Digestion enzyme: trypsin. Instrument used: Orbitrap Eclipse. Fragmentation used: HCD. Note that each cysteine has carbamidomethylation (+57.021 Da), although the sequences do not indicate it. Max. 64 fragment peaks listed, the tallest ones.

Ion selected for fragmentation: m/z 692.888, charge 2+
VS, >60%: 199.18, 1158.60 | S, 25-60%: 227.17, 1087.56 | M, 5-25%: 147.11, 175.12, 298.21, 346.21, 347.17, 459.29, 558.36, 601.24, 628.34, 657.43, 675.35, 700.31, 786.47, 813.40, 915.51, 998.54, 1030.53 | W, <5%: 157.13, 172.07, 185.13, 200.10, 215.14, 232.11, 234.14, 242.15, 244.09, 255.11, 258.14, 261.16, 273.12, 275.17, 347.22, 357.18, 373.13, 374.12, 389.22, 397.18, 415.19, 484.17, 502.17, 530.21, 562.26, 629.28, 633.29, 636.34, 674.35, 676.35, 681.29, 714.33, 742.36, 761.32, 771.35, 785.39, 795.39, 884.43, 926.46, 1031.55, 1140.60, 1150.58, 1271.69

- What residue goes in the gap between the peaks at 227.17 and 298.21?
  The step is 71.04; alanine (A) has residue mass 71.04 and matches it.

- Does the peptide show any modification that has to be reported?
  No, none.

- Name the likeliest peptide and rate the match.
  IIAGDEEVVIAQK (very strong, 99%)

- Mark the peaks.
  147.11 -> y1 +K, 275.17 -> y2 +Q, 346.21 -> y3 +A, 459.29 -> y4 +I, 558.36 -> y5 +V, 657.43 -> y6 +V, 786.47 -> y7 +E, 915.51 -> y8 +E, 1030.53 -> y9 +D, 1087.56 -> y10 +G, 1158.60 -> y11 +A, 1271.69 -> y12 +I, 636.34 -> y12(2+), 227.17 -> b2 +II, 298.21 -> b3 +A, 258.14 -> y2-NH3, 1140.60 -> y11-H2O, 199.18 -> a2, 157.13 -> int(IA-CO), 185.13 -> int(IA), 200.10 -> int(AQ), 242.15 -> int(IAG), 244.09 -> int(AGD), 357.18 -> int(IAGD), 373.13 -> int(AGDE)

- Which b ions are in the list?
  b2 and b3.

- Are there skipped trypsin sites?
  None present.